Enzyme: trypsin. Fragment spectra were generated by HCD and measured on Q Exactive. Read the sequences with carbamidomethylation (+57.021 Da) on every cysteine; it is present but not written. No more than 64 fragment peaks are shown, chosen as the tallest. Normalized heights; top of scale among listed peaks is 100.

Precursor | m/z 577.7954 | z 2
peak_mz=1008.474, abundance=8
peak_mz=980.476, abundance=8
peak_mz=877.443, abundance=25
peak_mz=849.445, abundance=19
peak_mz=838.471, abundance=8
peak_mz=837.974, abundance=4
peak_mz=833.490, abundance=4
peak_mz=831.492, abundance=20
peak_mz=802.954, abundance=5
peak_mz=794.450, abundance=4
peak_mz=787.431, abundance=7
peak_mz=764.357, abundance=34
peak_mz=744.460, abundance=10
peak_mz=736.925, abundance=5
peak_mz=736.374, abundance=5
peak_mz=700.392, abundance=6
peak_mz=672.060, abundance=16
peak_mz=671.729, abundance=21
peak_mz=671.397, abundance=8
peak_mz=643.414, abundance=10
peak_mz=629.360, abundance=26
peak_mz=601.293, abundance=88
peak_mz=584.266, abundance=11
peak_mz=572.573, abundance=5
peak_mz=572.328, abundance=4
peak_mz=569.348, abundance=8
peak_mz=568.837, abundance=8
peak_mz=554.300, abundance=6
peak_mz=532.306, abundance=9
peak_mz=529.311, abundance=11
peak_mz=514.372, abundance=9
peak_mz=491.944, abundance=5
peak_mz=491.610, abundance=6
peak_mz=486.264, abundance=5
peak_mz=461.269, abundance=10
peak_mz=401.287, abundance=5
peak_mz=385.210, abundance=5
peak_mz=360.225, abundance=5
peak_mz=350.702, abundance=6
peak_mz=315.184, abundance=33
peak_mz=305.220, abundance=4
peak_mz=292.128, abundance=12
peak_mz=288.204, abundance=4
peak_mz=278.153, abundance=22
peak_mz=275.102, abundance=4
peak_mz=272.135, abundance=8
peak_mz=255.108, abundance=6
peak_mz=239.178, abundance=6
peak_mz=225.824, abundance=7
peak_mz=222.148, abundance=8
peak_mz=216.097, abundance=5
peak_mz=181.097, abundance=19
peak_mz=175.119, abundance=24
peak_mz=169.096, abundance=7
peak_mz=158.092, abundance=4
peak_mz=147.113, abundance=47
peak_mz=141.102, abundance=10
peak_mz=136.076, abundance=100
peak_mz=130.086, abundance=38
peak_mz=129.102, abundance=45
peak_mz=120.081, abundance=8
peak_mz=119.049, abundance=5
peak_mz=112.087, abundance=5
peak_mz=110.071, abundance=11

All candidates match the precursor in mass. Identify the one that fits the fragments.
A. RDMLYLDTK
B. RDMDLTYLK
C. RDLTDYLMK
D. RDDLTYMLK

C

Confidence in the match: 99%
Peak identities: y1+ (147.113), y2+ (278.153), y4+ (554.300), b2+ (272.135), b4+ (486.264), b5+ (601.293), b6+ (764.357), b7+ (877.443), b8+ (1008.474), y1-H2O+ (129.102), y1-NH3+ (130.086), y8-H2O+ (980.476), b2-NH3+ (255.108), b5-NH3+ (584.266), a7+ (849.445), imm. R-NH3 (112.087), imm. Y (136.076)